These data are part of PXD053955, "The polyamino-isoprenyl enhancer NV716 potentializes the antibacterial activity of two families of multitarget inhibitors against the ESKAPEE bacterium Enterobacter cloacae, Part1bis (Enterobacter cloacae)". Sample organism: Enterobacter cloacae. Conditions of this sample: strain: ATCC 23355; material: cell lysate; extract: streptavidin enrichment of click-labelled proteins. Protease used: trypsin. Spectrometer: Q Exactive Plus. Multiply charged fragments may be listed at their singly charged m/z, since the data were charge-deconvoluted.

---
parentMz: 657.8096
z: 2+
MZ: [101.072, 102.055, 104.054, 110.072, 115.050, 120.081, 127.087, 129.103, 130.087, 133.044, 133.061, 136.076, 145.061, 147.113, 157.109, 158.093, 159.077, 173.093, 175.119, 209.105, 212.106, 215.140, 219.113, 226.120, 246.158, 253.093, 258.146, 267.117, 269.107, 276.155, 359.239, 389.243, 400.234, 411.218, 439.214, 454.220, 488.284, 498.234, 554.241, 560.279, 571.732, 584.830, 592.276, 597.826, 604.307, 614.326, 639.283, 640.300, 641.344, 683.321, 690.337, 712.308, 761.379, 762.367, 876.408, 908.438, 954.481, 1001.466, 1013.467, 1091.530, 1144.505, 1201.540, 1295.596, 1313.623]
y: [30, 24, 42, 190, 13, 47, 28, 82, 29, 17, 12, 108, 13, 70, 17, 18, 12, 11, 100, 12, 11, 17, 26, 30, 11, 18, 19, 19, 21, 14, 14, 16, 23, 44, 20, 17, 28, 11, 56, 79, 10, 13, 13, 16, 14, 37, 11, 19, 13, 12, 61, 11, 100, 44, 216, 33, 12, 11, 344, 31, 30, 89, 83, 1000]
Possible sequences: {"LGMHDASDEALR": 0.99}
Modifications: none
Elemental formula: C53H87N17O20S
Monoisotopic mass: 1313.6034 Da
Mass error: +0.9 ppm
Cleavages seen: 10 of 11
Precursor neutral mass: 1313.605 Da
Stretches of unproven order: A10-L11
Annotated peaks:
ion	m/z
y1	175.119
y3	359.239
y4	488.284
y6	690.337
y7	761.379
y8	876.408
y9	1013.467
y10	1144.505
y11	1201.540
b4	439.214
b5	554.241
b7	712.308
y1-H2O	157.109
y1-NH3	158.093
y9-H2O++	498.234
a4	411.218
imm E	102.055
imm M	104.054
imm H	110.072